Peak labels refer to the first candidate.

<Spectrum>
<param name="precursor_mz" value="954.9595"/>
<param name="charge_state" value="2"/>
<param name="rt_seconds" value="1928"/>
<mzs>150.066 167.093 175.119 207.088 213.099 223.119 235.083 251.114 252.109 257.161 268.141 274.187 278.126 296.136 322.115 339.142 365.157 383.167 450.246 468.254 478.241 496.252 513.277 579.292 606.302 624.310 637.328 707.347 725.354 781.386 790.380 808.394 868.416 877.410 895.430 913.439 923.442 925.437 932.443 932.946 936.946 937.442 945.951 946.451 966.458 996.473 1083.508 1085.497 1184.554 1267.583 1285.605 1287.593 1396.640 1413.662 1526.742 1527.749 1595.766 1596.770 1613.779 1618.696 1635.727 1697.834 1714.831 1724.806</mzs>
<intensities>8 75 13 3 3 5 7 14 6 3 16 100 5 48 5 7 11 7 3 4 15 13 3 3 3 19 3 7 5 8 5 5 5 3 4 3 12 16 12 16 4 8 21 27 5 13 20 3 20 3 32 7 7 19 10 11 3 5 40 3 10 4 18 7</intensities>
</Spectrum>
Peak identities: 175.119 y1; 274.187 y2; 637.328 y5; 781.386 y7; 868.416 y8; 925.437 y9; 996.473 y10; 1083.508 y11; 1184.554 y12; 1285.605 y13; 1413.662 y14; 1526.742 y15; 1613.779 y16; 1714.831 y17; 296.136 b2; 383.167 b3; 496.252 b4; 624.310 b5; 725.354 b6; 913.439 b8; 1635.727 b16; 257.161 y2-NH3; 1267.583 y13-H2O; 1396.640 y14-NH3; 1595.766 y16-H2O; 278.126 b2-H2O; 365.157 b3-H2O; 478.241 b4-H2O; 606.302 b5-H2O; 808.394 b7-H2O; 895.430 b8-H2O; 966.458 b9-H2O; 1618.696 b16-NH3; 167.093 a1; 268.141 a2; 468.254 a4; 945.951 precursor-H2O++; 946.451 precursor-NH3++; 1527.749 y15 isotope; 1596.770 y16-H2O isotope
Peptide matches: {"H[+57.0215]TSLQTTSAGSGSFTDVR": "50%", "[+57.0215]-HTSLQTTSAGSGSFTDVR": "40%"}
Measured neutral mass: 1907.904 Da

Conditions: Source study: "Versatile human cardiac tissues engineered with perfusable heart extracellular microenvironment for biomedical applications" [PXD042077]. Taxon: Sus scrofa domesticus. Sample details: material: decellularized heart extracellular matrix hydrogel. Protease used: trypsin. Note that the data were acquired on Q Exactive HF with HCD fragmentation.